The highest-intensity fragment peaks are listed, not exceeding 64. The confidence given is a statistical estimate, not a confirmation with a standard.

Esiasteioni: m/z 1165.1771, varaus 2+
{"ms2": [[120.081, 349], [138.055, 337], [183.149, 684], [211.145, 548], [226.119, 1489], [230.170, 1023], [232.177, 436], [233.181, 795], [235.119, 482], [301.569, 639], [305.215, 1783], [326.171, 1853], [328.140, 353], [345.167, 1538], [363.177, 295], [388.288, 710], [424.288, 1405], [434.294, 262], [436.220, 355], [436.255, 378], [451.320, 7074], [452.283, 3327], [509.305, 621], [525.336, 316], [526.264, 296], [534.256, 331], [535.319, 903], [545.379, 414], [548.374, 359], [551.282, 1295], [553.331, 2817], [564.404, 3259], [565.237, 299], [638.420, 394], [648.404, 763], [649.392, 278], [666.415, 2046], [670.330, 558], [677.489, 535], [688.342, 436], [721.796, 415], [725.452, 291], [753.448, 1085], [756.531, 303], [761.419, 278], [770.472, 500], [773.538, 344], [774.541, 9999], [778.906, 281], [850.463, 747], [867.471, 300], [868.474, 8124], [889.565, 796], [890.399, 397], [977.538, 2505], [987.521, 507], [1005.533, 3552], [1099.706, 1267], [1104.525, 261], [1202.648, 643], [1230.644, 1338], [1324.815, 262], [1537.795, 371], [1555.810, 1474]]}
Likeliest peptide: (tmtpro)-FTISDHPQPIDPLLK(tmtpro) (99%)
Mods: a TMTpro tag on the N-terminus and a TMTpro tag on K15
Molecular formula: C96[13C]14H175N21[15N]4O29
Monoisotopic mass: 2328.3339 Da
Precursor mass error: +2.5 ppm
Backbone bonds with an ion: 12 of 14
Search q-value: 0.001
Species: Rattus norvegicus
Residues the ladder does not order: P7-Q8, P9-I10
Peak identities: 120.081 -> immonium F, 183.149 -> internal-PI-CO, 211.145 -> internal-PI, 226.119 -> internal-PQ, 235.119 -> internal-HP, 305.215 -> cleaved tag, 326.171 -> internal-PID, 363.177 -> internal-HPQ, 424.288 -> a1, 434.294 -> y1-NH3, 436.255 -> internal-PQPI, 451.320 -> y1, 452.283 -> b1, 525.336 -> a2, 535.319 -> b2-H2O, 551.282 -> internal-PQPID, 553.331 -> b2, 564.404 -> y2, 638.420 -> a3, 648.404 -> b3-H2O, 649.392 -> internal-PIDPLL, 666.415 -> b3, 677.489 -> y3, 725.452 -> a4, 753.448 -> b4, 756.531 -> y4-H2O, 774.541 -> y4, 850.463 -> b5-H2O, 868.474 -> b5, 889.565 -> y5, 977.538 -> a6, 987.521 -> b6-H2O, 1005.533 -> b6, 1099.706 -> y7, 1202.648 -> a8, 1230.644 -> b8, 1324.815 -> y9, 1537.795 -> b11-H2O, 1555.810 -> b11

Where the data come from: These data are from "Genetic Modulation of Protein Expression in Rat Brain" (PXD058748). The sample comes from Rattus norvegicus. The sample: material: whole brain. Proteolysis was carried out with trypsin. Acquired on Orbitrap Fusion with HCD.